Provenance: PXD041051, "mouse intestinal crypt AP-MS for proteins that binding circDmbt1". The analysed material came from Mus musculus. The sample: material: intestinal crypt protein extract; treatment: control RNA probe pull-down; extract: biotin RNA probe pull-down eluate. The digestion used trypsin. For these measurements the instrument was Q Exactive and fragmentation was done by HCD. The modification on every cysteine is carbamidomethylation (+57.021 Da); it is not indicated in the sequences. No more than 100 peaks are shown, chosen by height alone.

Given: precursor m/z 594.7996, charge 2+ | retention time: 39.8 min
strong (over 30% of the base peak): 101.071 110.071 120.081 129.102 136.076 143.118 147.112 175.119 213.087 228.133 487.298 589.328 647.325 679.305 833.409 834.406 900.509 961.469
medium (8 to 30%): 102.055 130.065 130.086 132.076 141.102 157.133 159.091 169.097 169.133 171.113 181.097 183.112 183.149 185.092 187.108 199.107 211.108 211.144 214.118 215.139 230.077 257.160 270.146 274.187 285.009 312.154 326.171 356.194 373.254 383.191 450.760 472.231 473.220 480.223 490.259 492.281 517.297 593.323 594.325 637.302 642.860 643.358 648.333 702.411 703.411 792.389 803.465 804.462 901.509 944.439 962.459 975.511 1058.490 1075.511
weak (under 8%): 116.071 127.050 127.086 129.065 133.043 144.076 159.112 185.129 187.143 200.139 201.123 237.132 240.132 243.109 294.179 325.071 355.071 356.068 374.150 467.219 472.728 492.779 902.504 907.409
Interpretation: LNQWCNVVR
Match confidence: 0.99
Elemental formula: C51H81N17O14S
Monoisotopic mass: 1187.5870 Da
Protein: Bifunctional glutamate/proline--tRNA ligase (Eprs1, Q8CGC7)
Position in protein: 1144-1152
Taxon: Mus musculus
Precursor neutral mass: 1187.585 Da
Fragment assignments: 101.071 -> Imm-Q; 133.043 -> Imm-C(cam); 159.091 -> Imm-W; 175.119 -> y1+; 200.139 -> a2+; 211.108 -> b2-NH3+; 228.133 -> b2+; 257.160 -> y2-NH3+; 274.187 -> y2+; 356.194 -> b3+; 373.254 -> y3+; 374.150 -> internal CNV; 473.220 -> internal CNVV; 487.298 -> y4+; 647.325 -> y5+; 648.333 -> y5+ 13C; 833.409 -> y6+; 834.406 -> y6+ 13C; 944.439 -> y7-NH3+; 961.469 -> y7+; 1058.490 -> y8-NH3+; 1075.511 -> y8+